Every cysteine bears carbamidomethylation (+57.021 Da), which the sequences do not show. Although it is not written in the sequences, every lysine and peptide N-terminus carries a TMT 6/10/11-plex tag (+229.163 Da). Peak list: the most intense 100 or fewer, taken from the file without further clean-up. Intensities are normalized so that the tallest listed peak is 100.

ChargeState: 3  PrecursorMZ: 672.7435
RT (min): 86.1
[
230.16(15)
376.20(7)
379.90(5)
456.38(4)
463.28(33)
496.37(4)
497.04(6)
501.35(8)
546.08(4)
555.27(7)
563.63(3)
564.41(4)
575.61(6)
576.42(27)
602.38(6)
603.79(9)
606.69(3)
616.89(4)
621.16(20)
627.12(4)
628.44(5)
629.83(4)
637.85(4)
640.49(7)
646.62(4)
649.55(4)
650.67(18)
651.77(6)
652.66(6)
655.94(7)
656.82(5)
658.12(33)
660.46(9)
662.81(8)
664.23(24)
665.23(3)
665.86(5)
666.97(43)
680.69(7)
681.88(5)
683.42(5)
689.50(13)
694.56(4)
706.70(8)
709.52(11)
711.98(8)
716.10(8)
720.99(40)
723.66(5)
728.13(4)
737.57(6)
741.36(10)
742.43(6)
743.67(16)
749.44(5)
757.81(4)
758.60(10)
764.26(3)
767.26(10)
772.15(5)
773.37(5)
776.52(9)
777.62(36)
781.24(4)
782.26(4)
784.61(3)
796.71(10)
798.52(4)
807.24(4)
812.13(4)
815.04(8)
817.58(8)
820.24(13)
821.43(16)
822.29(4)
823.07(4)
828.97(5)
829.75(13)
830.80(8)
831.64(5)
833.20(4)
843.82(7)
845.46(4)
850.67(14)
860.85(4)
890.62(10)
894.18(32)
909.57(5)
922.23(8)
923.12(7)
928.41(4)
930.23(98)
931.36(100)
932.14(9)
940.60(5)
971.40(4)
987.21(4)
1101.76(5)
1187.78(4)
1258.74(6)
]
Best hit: SAITRPTAVNSLISK
Confidence: 99%
Could also be: -
Molecular formula: C83[13C]8H160N22[15N]2O26; Intensity explained: 31%; Bond coverage: 11 of 14; Source protein: E3 UFM1-protein ligase 1 (UFL1, O94874); Residues: 195-209; Organism: Homo sapiens; Peptide ends: one end was not made by the enzyme
Assigned peaks:
prec-H2O+++ 666.97
b12++ 720.99
b13++ 777.62
y2 463.28
y3 576.42
b11++ 664.23
b10++ or y10-H2O++ 621.16
b14++ 821.43
y14++ 850.67
y4 689.50
y6 890.62
y12++ or b5 758.60
y5 776.52
b3 501.35
y13++ 815.04
y1 376.20
b4 602.38
y10 1258.74

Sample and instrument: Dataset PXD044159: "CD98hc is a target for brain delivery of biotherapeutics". organism=Homo sapiens. The protease here was trypsin. Note that the data were acquired on Orbitrap Fusion with CID fragmentation. Low-resolution MS/MS; allow 0.5 m/z on fragment masses.